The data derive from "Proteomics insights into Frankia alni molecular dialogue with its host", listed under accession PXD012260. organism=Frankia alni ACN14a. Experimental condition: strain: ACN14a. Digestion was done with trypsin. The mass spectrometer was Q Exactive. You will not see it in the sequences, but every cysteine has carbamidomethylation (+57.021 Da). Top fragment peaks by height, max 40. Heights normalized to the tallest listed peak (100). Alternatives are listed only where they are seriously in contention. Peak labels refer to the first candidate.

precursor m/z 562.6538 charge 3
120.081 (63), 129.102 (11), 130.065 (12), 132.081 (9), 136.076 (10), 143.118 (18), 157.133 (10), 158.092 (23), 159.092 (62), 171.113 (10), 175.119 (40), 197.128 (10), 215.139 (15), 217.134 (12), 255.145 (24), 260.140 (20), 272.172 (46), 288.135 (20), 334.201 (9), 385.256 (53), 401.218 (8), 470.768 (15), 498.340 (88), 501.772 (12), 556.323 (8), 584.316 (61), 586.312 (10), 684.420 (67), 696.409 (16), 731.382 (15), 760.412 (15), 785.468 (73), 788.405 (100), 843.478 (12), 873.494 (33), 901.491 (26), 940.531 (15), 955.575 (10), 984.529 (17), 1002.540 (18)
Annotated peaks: 120.081 -> immonium F; 143.118 -> internal-GL-CO; 158.092 -> y1-NH3; 159.092 -> immonium W; 171.113 -> internal-GL; 175.119 -> y1; 197.128 -> internal-IT-H2O; 215.139 -> internal-IT; 255.145 -> y2-NH3; 260.140 -> internal-TW-CO; 272.172 -> y2; 288.135 -> internal-TW; 334.201 -> y5-NH3^2; 385.256 -> y3; 401.218 -> internal-ITW; 498.340 -> y4; 501.772 -> b10^2; 556.323 -> a6; 584.316 -> b6; 684.420 -> y5; 731.382 -> b7; 760.412 -> a8; 785.468 -> y6; 788.405 -> b8; 843.478 -> p^2; 873.494 -> a9; 901.491 -> b9; 955.575 -> y8; 984.529 -> b10-H2O; 1002.540 -> b10
ID: RGLAGEFGITWLLPR
Match confidence: 99%
Runners-up: nothing close
Modified residues: none
Chemical formula: C79H124N22O19
Mass error: -1.0 ppm
Intensity explained: 89%
Bond coverage: 9 of 14
Protein match: Enoyl-CoA hydratase/isomerase (FRAAL4713, Q0RGN3)
Position in protein: 167-181
Taxon: Frankia alni
Order not fixed by the main ion series: R1-E6